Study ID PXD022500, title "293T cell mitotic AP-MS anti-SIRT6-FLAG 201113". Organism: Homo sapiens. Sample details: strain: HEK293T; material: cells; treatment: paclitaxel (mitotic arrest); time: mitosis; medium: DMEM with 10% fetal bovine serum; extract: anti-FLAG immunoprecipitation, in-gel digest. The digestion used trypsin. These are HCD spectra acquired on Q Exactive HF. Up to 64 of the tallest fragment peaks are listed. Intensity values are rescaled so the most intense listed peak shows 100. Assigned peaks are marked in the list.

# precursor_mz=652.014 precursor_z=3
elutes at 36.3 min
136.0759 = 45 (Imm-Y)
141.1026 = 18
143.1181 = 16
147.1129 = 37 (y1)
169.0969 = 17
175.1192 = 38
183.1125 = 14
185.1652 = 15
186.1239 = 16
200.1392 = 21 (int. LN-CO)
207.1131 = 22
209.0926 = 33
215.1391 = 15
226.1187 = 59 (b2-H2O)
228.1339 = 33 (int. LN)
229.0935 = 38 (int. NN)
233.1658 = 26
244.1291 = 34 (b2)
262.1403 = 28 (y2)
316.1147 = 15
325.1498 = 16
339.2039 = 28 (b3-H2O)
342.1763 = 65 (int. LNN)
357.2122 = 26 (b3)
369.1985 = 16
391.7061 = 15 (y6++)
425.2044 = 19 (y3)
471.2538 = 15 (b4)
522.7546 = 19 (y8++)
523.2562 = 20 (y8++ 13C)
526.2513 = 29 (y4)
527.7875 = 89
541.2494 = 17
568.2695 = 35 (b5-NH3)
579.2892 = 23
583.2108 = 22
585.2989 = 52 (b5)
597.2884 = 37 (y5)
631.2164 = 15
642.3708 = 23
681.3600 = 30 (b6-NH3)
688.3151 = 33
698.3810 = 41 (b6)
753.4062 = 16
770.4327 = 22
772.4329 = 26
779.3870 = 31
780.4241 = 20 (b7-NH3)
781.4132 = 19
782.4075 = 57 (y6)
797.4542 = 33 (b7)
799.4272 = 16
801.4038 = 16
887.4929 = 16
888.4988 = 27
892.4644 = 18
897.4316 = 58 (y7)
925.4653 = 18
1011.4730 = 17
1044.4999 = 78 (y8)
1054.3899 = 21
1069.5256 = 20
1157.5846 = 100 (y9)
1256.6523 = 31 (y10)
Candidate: DKLNNLVLFDK(+57.02)ATYDK
ID confidence: 0.90
Modifications: carbamidomethylation on K11
Chemical formula: C88H140N22O28
Share of listed intensity explained: 58%
Backbone bonds with an ion: 14 of 15
From protein: Small ribosomal subunit protein eS25 (RPS25, P62851)
Location: 42-57
Precursor neutral mass: 1953.020 Da